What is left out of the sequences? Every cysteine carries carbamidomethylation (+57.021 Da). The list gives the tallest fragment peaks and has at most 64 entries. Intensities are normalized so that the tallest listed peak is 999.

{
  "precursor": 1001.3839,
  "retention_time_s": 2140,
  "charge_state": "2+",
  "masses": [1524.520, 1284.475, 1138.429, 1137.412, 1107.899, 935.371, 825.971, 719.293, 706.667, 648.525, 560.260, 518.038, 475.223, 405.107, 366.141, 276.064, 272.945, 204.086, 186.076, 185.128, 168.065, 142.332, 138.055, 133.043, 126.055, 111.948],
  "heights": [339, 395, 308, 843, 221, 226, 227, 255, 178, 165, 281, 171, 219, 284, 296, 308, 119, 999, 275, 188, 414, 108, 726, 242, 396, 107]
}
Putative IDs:
1. IACDEEFSDSEDEGEGGR (prob. 90%)
PTMs: only the fixed ones | Molecular formula: C78H116N22O38S | Calculated mass: 2000.7542 Da | Matched intensity: 32% | Bond coverage: 6 of 17 | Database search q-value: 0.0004 | Neutral mass: 2000.753 Da
Explained peaks:
133.043  Imm-C(cam)
185.128  b2
405.107  int. CDE
475.223  y5
719.293  y7
935.371  y9
1137.412  y11
1284.475  y12

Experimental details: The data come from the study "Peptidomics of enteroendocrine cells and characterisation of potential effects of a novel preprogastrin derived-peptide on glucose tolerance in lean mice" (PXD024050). The sample material stems from Mus musculus. The peptides under study were measured in the absence of a protease digestion step. The instrument used was Q Exactive.